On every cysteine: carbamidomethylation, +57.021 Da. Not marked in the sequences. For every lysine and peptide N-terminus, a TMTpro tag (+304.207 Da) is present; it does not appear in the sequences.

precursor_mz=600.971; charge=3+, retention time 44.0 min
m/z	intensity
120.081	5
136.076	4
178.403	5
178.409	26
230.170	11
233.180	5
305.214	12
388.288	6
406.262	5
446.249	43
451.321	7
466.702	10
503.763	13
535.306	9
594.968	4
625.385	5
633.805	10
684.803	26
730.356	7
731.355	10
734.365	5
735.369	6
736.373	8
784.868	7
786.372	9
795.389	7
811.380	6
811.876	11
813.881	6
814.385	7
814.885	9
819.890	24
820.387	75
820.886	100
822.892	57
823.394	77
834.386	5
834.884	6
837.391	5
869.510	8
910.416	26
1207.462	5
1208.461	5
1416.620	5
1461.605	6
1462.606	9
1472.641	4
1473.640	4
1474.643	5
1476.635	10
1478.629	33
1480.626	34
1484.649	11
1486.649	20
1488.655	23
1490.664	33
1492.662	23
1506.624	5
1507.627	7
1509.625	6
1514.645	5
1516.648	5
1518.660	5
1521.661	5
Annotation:
  451.321 y1 +K
  625.385 y3 +SS
  869.510 y5 +LM
  503.763 y6 2+ +D(na)
  633.805 y8 2+ +ME
  406.262 b1 +T
  535.306 b2 +E
  795.389 b4 +ME
  594.968 precursor-H2O 3+
  305.214 intact tag
Proposed sequence: TEMEDLMSSK with a sodium ion in place of a proton (+21.982 Da); the site is not settled (low, 40%); else other (low, 60%)
Precursor neutral mass: 1799.891 Da

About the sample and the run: Organism(s): Homo sapiens. The proteins had been digested by trypsin. Peptides were fragmented with HCD and the spectra were recorded on Orbitrap Fusion Lumos.